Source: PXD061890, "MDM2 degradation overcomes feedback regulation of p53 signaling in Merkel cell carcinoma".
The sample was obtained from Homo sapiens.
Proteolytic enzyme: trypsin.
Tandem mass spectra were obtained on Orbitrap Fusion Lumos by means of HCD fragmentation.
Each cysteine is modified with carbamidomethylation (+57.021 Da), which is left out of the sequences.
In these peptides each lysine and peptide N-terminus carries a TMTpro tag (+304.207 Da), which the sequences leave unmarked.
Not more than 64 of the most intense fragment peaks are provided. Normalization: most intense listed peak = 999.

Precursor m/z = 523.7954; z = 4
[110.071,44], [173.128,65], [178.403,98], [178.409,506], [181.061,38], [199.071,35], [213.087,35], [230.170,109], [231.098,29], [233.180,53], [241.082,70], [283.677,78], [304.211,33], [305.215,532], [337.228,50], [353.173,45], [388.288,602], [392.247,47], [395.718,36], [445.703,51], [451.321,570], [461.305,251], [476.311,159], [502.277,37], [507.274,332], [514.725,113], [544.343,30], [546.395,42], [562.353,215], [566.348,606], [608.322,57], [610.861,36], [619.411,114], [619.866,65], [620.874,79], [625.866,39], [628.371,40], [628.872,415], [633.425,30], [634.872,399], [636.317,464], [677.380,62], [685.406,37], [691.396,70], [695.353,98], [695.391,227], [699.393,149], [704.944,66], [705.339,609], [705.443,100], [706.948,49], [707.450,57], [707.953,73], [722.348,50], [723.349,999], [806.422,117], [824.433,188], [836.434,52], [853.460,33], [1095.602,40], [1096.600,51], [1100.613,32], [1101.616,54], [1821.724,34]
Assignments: 283.677 -> y2++, 305.215 -> cleaved tag, 392.247 -> b1+, 451.321 -> y1+, 507.274 -> b2+, 544.343 -> KE-H2O internal, 546.395 -> IK internal, 562.353 -> KE internal, 566.348 -> y2+, 608.322 -> a3+, 619.866 -> y5-H2O++, 625.866 -> b6-H2O++, 628.872 -> y5++, 633.425 -> SIK internal, 634.872 -> b6++, 636.317 -> b3+, 677.380 -> y3-H2O+, 691.396 -> KEE internal, 695.353 -> a4+, 695.391 -> y3+, 699.393 -> b7++, 705.339 -> b4-H2O+, 723.349 -> b4+, 806.422 -> y4-H2O+, 824.433 -> y4+, 836.434 -> b5+
What it could be: {"SDESIKEEDK": 0.99}
Chemical formula: C71[13C]21H153N15[15N]6O32
Calculated monoisotopic mass: 2091.1517 Da
Precursor mass error: +0.4 ppm
Backbone bonds with an ion: 9 of 9
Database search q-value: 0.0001
Precursor neutral mass: 2091.152 Da
Order not shown by the fragments: none